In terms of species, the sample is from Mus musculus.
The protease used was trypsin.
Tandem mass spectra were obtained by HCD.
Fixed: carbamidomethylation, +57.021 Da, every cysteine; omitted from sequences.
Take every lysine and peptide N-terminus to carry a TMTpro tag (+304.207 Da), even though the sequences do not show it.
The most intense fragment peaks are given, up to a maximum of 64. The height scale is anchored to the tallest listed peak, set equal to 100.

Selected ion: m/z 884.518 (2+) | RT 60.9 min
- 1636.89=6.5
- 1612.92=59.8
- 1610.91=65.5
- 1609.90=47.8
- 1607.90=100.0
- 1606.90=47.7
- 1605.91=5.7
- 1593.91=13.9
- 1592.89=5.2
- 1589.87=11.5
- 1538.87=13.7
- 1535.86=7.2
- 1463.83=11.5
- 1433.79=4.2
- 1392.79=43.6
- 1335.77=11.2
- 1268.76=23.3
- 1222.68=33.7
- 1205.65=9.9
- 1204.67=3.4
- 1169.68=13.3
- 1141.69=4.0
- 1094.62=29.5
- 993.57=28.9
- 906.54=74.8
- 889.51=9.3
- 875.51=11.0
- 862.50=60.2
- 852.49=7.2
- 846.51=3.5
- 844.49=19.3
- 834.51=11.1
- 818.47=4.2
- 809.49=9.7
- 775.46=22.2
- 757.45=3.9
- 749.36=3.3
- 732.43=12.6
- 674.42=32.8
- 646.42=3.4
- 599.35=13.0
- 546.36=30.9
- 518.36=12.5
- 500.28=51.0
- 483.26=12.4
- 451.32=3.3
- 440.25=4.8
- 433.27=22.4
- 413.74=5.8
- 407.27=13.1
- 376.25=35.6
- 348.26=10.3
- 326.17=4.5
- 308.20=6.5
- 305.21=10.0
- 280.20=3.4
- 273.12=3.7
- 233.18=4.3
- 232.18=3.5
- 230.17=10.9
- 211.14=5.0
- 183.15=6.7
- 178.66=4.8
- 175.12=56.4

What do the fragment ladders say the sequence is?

Precursor (2+) at m/z 884.518: neutral mass 1767.021 Da.

y ladder from the C-terminus, baseline water + proton = 19.018:
y1 175.12: +156.10 = R
y? 500.28: +325.16 = unidentified residues
y? 599.35: +99.07 = V
y? 809.49: +210.14 = possibly L/I + P
y? 906.54: +97.05 = P
y? 993.57: +87.03 = S
y? 1094.62: +101.05 = T
y? 1222.68: +128.06 = Q
y? 1335.77: +113.09 = L/I
y? 1392.79: +57.02 = G
Delta mass, final y ion to intact peptide (MH+): 375.24 = A with the terminal +304.21

b series from the N-terminal end, starting value H+ (1.007):
b1 376.25: +375.24 = A with the terminal +304.21
b2 433.27: +57.02 = G
b3 546.36: +113.09 = L/I
b4 674.42: +128.06 = Q
b5 775.46: +101.04 = T
b6 862.50: +87.04 = S
b? 1169.68: +307.18 = unidentified residues
b? 1268.76: +99.08 = V
b? 1593.91: +325.15 = unidentified residues
Going from the last b ion to the whole peptide (MH+ minus water): 156.11 = R

These singly charged ions give only part of the sequence: AGLQTSP[210.14]V[325.15]R. Leu and Ile weigh the same, so both are written L.

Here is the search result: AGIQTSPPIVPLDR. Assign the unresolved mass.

- PI: calculated 210.137, observed 210.14
- PLD: calculated 325.164, observed 325.15
Calculated mass 1767.022 Da; observed 1767.021 Da.

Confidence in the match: 0.99
Fragment annotation: y1 at 175.12; internal PI-CO at 183.15; internal PI at 211.14; y2-NH3 at 273.12; cleaved tag at 305.21; internal PPI at 308.20; internal PLD at 326.17; a1 at 348.26; b1 at 376.25; internal PPIV at 407.27; b2 at 433.27; y4-NH3 at 483.26; y4 at 500.28; a3 at 518.36; b3 at 546.36; y5 at 599.35; a4 at 646.42; b4 at 674.42; b5-H2O at 757.45; b5 at 775.46; y7 at 809.49; b6-H2O at 844.49; b6 at 862.50; parent-H2O++ at 875.51; y8-NH3 at 889.51; y8 at 906.54; y9 at 993.57; y10 at 1094.62; a9 at 1141.69; b9 at 1169.68; y11-H2O at 1204.67; y11-NH3 at 1205.65; y11 at 1222.68; b10 at 1268.76; y12 at 1335.77; y13 at 1392.79; b13 at 1593.91